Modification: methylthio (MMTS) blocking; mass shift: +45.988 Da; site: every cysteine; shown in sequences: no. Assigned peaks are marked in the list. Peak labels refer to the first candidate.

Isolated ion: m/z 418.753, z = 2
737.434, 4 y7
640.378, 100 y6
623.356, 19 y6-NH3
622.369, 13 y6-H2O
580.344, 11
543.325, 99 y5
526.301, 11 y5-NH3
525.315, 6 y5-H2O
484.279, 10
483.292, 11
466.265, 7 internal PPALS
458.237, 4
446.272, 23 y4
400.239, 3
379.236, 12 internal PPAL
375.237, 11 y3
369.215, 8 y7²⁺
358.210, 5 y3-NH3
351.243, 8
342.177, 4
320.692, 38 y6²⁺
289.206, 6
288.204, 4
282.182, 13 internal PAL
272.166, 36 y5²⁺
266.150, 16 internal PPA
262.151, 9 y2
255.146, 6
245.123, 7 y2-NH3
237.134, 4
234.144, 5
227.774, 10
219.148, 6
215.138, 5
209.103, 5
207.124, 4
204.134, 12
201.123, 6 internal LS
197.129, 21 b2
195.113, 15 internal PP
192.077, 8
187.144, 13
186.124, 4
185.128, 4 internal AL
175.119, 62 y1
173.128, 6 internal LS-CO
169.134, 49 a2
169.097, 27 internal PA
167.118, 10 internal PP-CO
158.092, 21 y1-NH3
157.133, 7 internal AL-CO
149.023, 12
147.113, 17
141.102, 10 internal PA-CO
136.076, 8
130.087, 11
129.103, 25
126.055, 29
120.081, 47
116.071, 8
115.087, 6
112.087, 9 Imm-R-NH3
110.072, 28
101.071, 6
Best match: VPPPALSR
Estimated probability: 99%
PTMs: none
Theoretical neutral mass: 835.4916 Da
Intensity explained: 67%
Bond coverage: 7 of 7
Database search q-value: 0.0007
Source protein: Eukaryotic translation initiation factor 3 subunit A (EIF3A, Q14152)
Protein positions: 1330-1337
Protein's organism: Homo sapiens
Measured neutral mass: 835.491 Da

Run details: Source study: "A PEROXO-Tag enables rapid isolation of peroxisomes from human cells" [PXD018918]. The analysed material came from Homo sapiens. The sample: strain: HEK293T; material: whole-cell lysate; extract: none (whole-cell digest); pool: Control-PEROXO and HA-PEROXO cells combined, high pH fractionated. Cleavage enzyme: trypsin. Spectra from Q Exactive HF-X.